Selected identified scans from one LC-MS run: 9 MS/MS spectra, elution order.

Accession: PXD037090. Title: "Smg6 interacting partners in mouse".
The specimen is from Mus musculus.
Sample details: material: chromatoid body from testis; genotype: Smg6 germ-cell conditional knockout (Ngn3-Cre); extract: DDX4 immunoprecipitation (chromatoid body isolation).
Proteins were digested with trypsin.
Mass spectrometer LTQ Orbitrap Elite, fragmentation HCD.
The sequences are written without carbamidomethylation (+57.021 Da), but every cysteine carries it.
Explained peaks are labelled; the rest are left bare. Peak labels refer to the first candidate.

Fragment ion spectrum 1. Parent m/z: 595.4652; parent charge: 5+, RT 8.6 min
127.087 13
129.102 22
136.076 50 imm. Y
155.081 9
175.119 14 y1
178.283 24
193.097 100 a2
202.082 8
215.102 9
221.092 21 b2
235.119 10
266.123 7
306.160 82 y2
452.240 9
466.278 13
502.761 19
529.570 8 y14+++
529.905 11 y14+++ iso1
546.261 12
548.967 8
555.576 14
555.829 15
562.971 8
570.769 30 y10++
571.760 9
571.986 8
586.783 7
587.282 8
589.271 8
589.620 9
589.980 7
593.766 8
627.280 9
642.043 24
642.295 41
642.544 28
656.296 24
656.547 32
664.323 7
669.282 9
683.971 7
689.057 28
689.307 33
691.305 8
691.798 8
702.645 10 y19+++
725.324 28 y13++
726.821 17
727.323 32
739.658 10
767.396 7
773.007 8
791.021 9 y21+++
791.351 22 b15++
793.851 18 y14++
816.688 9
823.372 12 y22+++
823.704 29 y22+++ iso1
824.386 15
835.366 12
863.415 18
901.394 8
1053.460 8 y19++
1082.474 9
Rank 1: GYMGPPHQGPPMHHGHDNRGPASHDMR
Match confidence: 90%
Competing matches: n/a
Mass error: +0.6 ppm; Precursor neutral mass: 2972.290 Da

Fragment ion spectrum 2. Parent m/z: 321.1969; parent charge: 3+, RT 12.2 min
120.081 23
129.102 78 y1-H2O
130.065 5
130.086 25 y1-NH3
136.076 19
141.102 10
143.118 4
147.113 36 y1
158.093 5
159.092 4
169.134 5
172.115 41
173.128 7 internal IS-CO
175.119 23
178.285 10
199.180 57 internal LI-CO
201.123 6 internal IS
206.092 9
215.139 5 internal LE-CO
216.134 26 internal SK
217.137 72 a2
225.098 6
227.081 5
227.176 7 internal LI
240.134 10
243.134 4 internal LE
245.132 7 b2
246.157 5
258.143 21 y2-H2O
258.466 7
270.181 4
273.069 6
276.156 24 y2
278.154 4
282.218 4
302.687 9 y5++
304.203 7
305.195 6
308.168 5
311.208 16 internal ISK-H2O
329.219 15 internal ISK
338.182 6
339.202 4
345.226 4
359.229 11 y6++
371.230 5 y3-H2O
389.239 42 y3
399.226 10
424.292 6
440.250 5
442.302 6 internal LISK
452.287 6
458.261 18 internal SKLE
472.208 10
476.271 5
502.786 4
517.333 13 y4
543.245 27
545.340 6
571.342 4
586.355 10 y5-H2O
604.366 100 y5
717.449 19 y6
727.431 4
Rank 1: MLISKLEK
Match confidence: 99%
Competing matches: n/a
Mass error: +1.1 ppm; Precursor neutral mass: 960.569 Da

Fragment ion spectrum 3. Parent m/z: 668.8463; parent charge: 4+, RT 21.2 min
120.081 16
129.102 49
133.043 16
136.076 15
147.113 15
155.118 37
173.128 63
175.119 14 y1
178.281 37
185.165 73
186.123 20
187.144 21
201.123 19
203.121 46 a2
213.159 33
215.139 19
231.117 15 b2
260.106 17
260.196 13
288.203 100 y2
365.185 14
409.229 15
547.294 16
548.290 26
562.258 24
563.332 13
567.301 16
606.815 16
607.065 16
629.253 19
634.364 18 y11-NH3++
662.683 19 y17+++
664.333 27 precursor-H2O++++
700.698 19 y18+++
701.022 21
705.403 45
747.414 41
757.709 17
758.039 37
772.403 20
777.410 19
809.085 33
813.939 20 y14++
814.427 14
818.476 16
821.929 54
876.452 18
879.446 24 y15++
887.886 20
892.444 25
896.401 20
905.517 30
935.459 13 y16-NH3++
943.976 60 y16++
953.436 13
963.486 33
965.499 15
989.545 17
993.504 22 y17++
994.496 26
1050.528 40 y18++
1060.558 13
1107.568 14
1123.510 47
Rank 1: VMQTLNVEMNNNRIEANLKGDIR
Match confidence: 90%
Competing matches: n/a
Mass error: +1.0 ppm; Precursor neutral mass: 2671.356 Da

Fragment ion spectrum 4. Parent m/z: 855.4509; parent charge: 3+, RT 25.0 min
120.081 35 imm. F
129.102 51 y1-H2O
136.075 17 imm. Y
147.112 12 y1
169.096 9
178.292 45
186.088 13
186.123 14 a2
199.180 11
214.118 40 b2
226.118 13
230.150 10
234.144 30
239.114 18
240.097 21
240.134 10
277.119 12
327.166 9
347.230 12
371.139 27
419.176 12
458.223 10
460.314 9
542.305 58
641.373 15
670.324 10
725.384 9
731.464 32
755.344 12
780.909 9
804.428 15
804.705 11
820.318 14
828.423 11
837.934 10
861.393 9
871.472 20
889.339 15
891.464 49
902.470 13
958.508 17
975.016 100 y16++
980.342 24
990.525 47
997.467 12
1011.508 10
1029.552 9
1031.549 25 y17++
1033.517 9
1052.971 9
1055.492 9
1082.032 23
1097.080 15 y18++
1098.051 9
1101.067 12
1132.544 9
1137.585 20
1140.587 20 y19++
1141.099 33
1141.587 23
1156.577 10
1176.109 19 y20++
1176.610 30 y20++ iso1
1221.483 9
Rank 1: VNASMLPQYIDRPVCFVGKLEK
Match confidence: 90%
Competing matches: n/a
Mass error: +0.7 ppm; Precursor neutral mass: 2563.331 Da

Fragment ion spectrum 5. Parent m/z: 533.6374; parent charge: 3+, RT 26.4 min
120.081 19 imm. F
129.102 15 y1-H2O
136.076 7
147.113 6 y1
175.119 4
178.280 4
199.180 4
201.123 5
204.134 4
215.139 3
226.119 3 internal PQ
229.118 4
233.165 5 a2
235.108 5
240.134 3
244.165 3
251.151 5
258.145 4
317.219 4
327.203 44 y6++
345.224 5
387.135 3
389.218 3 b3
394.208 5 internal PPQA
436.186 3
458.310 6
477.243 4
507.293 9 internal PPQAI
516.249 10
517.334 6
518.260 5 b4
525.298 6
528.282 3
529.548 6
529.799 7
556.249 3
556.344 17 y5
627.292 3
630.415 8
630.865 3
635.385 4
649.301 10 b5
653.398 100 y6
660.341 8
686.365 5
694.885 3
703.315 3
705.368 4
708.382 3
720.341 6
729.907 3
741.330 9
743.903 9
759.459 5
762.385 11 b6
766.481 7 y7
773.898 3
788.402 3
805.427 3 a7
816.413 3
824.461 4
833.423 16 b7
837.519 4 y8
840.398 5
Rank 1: FLQEMLAIPPQAIK
Match confidence: 99%
Competing matches: n/a
Mass error: +0.1 ppm; Precursor neutral mass: 1597.890 Da
Another precursor seems to contribute: DFNHINVELSLLGK (3+), giving y2 204.134, y3 317.219, y5 517.334, b5 627.292, y6 630.415, b6 741.330, y7 759.459, b7 840.398

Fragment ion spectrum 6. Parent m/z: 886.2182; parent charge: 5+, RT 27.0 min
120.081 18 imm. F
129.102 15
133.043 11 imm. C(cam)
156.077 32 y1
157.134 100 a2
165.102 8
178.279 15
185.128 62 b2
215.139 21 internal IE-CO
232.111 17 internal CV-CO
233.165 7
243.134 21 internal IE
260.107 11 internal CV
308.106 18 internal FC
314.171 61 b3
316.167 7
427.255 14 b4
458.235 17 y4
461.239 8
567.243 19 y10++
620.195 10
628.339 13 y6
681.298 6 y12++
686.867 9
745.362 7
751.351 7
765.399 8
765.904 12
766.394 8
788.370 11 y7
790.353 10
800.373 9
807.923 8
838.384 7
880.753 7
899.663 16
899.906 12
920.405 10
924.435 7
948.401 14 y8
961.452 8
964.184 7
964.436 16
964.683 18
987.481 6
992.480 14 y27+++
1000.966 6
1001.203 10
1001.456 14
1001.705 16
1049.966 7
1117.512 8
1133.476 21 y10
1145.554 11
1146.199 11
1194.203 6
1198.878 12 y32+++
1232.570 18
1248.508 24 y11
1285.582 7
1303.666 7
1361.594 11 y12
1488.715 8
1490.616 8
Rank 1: AIELFCVCTNEDPKDRPSAAHIVEALELDGQCCGLSSKH
Match confidence: 90%
Competing matches: n/a
Mass error: +2.2 ppm; Precursor neutral mass: 4426.055 Da

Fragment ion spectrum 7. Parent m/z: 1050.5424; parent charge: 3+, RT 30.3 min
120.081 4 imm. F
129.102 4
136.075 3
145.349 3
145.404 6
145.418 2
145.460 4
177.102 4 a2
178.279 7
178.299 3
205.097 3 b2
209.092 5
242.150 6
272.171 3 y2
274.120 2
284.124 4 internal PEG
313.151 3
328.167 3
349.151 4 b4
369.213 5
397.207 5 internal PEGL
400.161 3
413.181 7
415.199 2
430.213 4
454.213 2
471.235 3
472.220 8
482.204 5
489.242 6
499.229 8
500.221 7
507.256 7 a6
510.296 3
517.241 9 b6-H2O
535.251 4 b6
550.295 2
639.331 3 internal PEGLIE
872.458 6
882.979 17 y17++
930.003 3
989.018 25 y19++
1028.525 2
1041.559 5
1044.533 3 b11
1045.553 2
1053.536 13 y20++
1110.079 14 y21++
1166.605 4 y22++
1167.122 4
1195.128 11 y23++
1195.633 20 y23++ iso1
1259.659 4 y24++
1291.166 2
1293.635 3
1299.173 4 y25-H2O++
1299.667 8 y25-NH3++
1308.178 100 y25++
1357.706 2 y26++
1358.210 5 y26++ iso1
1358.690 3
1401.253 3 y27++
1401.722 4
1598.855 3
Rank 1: GFGSSVPEGLIEPDSMASAASALHLLSPRPR
Match confidence: 90%
Competing matches: n/a
Mass error: +2.5 ppm; Precursor neutral mass: 3148.605 Da

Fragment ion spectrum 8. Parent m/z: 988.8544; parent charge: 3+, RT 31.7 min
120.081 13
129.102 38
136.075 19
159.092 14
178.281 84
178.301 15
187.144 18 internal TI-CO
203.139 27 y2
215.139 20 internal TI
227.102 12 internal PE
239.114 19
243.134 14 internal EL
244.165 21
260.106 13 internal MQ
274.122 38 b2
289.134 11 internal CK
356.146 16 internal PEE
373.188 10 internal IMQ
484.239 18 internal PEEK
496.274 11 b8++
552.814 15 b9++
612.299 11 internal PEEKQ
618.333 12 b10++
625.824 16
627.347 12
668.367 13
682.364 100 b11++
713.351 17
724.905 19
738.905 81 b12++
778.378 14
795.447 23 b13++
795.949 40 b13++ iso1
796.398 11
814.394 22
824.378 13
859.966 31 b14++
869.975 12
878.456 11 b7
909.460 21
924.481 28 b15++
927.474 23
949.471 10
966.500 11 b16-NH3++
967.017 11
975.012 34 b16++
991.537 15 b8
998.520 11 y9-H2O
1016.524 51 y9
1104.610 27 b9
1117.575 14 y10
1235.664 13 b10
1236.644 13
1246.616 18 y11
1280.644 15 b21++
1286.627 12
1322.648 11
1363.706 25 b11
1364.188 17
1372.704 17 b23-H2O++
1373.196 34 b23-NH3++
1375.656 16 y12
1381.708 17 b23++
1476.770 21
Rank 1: ICKPLHELIMQLLEETPEEKQTTIA
Match confidence: 99%
Competing matches: n/a
Mass error: +2.2 ppm; Precursor neutral mass: 2963.541 Da

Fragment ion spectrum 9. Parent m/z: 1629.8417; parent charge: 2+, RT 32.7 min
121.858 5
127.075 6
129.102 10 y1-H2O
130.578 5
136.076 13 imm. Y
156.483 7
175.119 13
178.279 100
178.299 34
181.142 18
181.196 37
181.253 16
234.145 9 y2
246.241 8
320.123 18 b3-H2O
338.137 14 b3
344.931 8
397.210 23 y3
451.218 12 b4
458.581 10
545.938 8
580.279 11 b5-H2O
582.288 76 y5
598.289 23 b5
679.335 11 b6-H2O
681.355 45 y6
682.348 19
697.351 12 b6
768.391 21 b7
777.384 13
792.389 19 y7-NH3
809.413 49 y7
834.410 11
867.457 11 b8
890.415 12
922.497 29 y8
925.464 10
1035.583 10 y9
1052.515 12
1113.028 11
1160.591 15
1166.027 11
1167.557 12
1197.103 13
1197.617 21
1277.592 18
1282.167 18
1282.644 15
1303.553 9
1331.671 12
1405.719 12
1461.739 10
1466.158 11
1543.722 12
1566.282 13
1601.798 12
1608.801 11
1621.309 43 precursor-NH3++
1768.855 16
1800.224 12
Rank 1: SSYLFVAVGQVGGACRDVQQTILQVGQYSK
Match confidence: 90%
Competing matches: n/a
Mass error: +5.7 ppm; Precursor neutral mass: 3257.669 Da